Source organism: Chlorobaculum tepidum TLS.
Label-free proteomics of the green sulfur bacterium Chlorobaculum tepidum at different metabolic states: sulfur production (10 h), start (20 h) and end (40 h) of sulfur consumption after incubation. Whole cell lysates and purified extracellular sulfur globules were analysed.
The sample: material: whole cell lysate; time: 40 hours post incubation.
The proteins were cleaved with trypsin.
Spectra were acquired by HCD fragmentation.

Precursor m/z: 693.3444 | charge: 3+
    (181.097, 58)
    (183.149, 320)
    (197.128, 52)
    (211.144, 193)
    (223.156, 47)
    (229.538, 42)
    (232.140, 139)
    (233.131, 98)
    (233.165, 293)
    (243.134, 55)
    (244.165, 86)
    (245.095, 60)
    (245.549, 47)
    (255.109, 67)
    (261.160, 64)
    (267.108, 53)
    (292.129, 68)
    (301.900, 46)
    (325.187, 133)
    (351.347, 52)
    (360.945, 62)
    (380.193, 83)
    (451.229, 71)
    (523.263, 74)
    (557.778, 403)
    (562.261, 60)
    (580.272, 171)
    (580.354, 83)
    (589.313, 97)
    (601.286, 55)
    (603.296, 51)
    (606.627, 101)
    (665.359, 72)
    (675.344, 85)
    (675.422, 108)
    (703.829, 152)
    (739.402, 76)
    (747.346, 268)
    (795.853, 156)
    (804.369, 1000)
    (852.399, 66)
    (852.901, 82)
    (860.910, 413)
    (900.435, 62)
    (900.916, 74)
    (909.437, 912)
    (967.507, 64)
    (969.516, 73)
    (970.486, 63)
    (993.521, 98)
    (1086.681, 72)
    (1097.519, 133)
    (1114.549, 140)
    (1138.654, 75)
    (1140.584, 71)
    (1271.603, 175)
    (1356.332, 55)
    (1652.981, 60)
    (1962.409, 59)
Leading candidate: LFPLNSYEPGELEEERR, probability 90%
Formula: C92H140N24O31
Intensity explained: 63%
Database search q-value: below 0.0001
Source protein: DNA 3'-5' helicase (uvrD, Q8KFI3)
Residues: 588-604
Taxon: Chlorobaculum tepidum
Fragment ions: int(PL-CO) (183.149), int(PL) (211.144), a2 (233.165), int(EL) (243.134), b2 (261.160), int(PLN) (325.187), y9 2+ (557.778), y15 3+ (606.627), y11 2+ (703.829), y12 2+ (747.346), y13-NH3 2+ (795.853), y13 2+ (804.369), y14-NH3 2+ (852.399), y14-NH3 2+ iso1 (852.901), y14 2+ (860.910), y15-H2O 2+ (900.435), y15-NH3 2+ (900.916), y15 2+ (909.437), y9-NH3 (1097.519), y9 (1114.549)